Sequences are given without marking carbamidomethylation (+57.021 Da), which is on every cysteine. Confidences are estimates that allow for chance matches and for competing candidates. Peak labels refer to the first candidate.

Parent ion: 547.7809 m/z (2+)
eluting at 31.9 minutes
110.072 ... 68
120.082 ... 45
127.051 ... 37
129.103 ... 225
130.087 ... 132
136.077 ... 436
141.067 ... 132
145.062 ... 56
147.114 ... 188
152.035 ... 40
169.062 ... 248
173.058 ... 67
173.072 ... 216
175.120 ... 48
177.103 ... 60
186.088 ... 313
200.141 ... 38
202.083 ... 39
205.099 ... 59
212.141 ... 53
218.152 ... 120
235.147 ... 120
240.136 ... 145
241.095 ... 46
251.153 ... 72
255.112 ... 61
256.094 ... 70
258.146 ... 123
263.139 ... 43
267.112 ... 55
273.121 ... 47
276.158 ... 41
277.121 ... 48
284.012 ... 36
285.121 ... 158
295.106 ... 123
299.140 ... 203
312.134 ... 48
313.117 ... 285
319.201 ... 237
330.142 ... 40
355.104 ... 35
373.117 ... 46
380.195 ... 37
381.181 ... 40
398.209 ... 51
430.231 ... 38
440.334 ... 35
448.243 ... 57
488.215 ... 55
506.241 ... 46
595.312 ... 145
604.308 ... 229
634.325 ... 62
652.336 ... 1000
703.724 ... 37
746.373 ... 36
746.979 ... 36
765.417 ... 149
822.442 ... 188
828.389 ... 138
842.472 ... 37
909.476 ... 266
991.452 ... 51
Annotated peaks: 147.114 y1 | 218.152 y2 | 319.201 y3 | 448.243 y4 | 595.312 y5 | 652.336 y6 | 765.417 y7 | 822.442 y8 | 909.476 y9 | 186.088 b2 | 273.121 b3 | 330.142 b4 | 129.103 y1-H2O | 130.087 y1-NH3 | 200.141 y2-H2O | 430.231 y4-H2O | 634.325 y6-H2O | 169.062 b2-NH3 | 255.112 b3-H2O | 256.094 b3-NH3 | 312.134 b4-H2O | 313.117 b4-NH3 | 127.051 SG-H2O internal | 145.062 SG internal | 177.103 GF-CO internal | 202.083 NS internal | 205.099 GF internal | 240.136 SGI-H2O internal | 258.146 SGI internal | 277.121 FE internal | 120.082 immonium F
Proposed sequence: ANSGIGFETAK (prob. 0.99)
Theoretical neutral mass: 1093.5404 Da; Precursor error: +6.3 ppm; Explained intensity: 61%; Bond coverage: 9 of 10; Taxon: Homo sapiens; Precursor neutral mass: 1093.547 Da

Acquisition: The sample analysed here came from Homo sapiens. Fragmentation was done with HCD.